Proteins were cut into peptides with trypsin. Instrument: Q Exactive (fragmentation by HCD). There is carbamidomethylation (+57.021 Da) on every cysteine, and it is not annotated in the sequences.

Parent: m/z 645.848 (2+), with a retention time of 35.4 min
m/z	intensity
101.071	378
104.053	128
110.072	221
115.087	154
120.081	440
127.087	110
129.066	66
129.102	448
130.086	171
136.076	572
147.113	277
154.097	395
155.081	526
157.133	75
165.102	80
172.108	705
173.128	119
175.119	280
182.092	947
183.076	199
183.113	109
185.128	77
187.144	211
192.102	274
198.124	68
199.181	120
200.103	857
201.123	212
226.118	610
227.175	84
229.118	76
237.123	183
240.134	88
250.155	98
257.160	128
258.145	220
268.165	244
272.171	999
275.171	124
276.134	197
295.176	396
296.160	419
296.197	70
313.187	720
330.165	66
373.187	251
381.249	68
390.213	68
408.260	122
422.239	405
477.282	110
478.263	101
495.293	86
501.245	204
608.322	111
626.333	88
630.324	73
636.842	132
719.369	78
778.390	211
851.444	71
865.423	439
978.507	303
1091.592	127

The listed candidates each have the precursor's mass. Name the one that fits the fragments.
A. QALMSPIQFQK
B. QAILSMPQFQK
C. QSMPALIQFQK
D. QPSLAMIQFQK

B fits best. b and y ions matched to peaks: 7 for A, 9 for B, 3 for C and 4 for D.

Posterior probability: 99%
Matched peaks:
* 101.07 = a1
* 104.05 = M immonium
* 120.08 = F immonium
* 129.10 = y1-H2O
* 130.09 = y1-NH3
* 147.11 = y1
* 157.13 = int. AI-CO
* 172.11 = a2
* 173.13 = int. LS-CO
* 182.09 = b2-H2O
* 183.08 = b2-NH3
* 183.11 = int. LS-H2O
* 185.13 = int. AI
* 198.12 = int. PQ-CO
* 199.18 = int. IL-CO
* 200.10 = b2
* 201.12 = int. LS
* 226.12 = int. PQ
* 227.18 = int. IL
* 257.16 = y2-H2O
* 258.15 = y2-NH3
* 275.17 = y2
* 276.13 = int. QF
* 295.18 = b3-H2O
* 296.16 = b3-NH3
* 313.19 = b3
* 373.19 = int. PQF
* 408.26 = b4-H2O
* 422.24 = y3
* 495.29 = b5-H2O
* 501.25 = int. PQFQ
* 626.33 = b6-H2O
* 630.32 = y5-NH3
* 636.84 = precursor-H2O²⁺
* 778.39 = y6
* 851.44 = b8-H2O
* 865.42 = y7
* 978.51 = y8
* 1091.59 = y9